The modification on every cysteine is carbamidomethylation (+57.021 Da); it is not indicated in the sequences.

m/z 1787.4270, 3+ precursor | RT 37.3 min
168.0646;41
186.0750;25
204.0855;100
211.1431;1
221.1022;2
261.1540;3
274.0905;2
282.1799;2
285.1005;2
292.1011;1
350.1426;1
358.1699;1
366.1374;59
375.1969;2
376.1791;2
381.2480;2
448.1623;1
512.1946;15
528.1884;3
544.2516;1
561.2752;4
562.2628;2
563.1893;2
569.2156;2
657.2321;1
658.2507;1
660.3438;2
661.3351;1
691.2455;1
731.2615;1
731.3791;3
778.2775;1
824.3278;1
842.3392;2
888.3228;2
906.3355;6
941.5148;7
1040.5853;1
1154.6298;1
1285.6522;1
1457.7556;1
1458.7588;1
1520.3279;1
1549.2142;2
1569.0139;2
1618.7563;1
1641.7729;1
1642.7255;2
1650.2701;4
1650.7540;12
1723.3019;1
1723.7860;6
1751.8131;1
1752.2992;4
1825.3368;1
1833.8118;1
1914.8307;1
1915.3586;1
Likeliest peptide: no confident match

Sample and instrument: Proteins digested either in solution (ISD) or by protein aggregation capture (PAC); optional plasma pretreatments coded SMSC and RPR; LC-MS/MS proteomics. Cleaved with trypsin. The method of fragmentation was HCD.